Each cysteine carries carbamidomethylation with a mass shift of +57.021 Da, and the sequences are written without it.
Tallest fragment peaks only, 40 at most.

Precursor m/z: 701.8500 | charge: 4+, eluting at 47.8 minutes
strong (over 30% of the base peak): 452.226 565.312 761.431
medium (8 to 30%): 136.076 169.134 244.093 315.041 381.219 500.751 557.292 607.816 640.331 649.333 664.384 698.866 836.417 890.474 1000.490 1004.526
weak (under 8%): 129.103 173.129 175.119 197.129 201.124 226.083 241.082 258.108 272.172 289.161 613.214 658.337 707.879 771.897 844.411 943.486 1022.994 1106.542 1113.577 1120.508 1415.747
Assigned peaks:
Imm-Y	136.076
internal PV-CO	169.134
internal TV-CO	173.129
y_1	175.119
internal PV	197.129
internal TV	201.124
internal EN-H2O	226.083
internal EN	244.093
internal QE	258.108
y_2	289.161
y_6(2+)	381.219
y_3	452.226
b_8(2+)	500.751
b_9(2+)	557.292
y_4	565.312
b_10(2+)	607.816
b_11-H2O(2+)	649.333
b_11(2+)	658.337
y_5	664.384
b_12-H2O(2+)	698.866
b_12(2+)	707.879
y_6	761.431
b_13(2+)	771.897
b_14(2+)	836.417
y_7	890.474
b_8	1000.490
y_8	1004.526
b_9	1113.577
Sequence: KIFHDLDMLTTVQEENEPVIYNR
Certainty: probable, 90%
Lower-ranked matches: nothing close
Formula: C124H194N32O40S
Error: -5.1 ppm
Intensity explained: 83%
From protein: Serine beta-lactamase-like protein LACTB, mitochondrial (LACTB, P83111)
Order not fixed by the main ion series: K1-M8

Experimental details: The sample is from Homo sapiens. The fragments were produced by HCD.